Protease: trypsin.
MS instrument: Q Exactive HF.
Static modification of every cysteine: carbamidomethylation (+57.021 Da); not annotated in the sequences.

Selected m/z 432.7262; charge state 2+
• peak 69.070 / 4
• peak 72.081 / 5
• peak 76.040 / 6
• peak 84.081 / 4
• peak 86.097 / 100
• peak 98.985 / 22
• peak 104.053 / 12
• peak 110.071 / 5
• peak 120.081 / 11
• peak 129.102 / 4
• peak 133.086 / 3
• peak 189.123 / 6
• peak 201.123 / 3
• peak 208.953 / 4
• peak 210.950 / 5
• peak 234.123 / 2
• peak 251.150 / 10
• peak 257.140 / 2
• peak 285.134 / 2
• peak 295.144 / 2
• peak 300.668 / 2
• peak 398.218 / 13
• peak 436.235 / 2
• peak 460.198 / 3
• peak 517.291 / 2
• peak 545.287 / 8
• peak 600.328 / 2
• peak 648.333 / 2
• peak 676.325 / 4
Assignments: 76.040 -> y1 | 189.123 -> y2 | 251.150 -> b2 | 398.218 -> b3 | 545.287 -> b4 | 676.325 -> b5 | 517.291 -> a4 | 648.333 -> a5 | 257.140 -> HF-CO internal | 285.134 -> HF internal | 295.144 -> FF internal | 86.097 -> immonium L/I | 104.053 -> immonium M | 110.071 -> immonium H | 120.081 -> immonium F
Interpretation: LHFFMIG
Conf.: 95%
Next best: none
Mods: none | Molecular formula: C43H61N9O8S | Calculated mass: 863.4364 Da | Mass error: +1.7 ppm | Share of listed intensity explained: 74% | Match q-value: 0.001 | Neutral mass: 863.438 Da | Cleavage: one end was not made by the enzyme